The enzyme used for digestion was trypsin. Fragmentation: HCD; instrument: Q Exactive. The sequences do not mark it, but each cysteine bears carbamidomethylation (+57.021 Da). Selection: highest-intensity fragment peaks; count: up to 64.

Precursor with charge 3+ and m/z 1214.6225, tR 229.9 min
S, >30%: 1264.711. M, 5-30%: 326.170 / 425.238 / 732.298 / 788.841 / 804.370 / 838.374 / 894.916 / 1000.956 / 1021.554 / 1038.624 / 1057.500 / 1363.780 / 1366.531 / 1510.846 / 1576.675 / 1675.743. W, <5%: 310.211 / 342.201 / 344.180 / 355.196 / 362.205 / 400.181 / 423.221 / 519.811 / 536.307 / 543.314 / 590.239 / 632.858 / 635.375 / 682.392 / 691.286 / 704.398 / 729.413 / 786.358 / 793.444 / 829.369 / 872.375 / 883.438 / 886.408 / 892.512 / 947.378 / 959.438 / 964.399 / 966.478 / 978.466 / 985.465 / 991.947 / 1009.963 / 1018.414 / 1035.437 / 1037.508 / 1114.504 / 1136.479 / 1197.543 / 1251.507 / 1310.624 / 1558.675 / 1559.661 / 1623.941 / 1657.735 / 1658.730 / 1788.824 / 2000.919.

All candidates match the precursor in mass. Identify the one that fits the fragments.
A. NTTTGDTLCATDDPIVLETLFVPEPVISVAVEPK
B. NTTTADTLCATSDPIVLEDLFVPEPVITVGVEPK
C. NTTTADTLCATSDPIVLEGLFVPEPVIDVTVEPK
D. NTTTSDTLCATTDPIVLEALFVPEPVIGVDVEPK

Answer: A, NTTTGDTLCATDDPIVLETLFVPEPVISVAVEPK. Matched b and y ions: 21 for A, 9 for B, 0 for C and 0 for D.

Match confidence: firm, 99%
Marked peaks:
1264.711,y(12)
1510.846,y(14)
326.170,internal DPI
1363.780,y(13)
1675.743,b(16)
1576.675,b(15)
1366.531,b(13)
804.370,b(8)
1038.624,y(10)
425.238,internal DPIV
1035.437,b(10)
786.358,b(8)-H2O
964.399,b(9)
344.180,internal LET
632.858,y(12)^2+
1658.730,b(16)-H2O M+1
543.314,y(5)
691.286,b(7)
1136.479,b(11)
1251.507,b(12)
1657.735,b(16)-H2O
590.239,b(6)
536.307,internal PEPVI
310.211,internal PIV
1788.824,b(17)
729.413,y(7)
400.181,b(4)-H2O
1559.661,b(15)-NH3
342.201,internal VLE
1558.675,b(15)-H2O
519.811,y(10)^2+
1018.414,b(10)-NH3
1623.941,y(15)
947.378,b(9)-NH3
423.221,internal VPEP
355.196,y(3)-H2O
362.205,internal TLF
682.392,y(13)^2+
2000.919,b(19)-H2O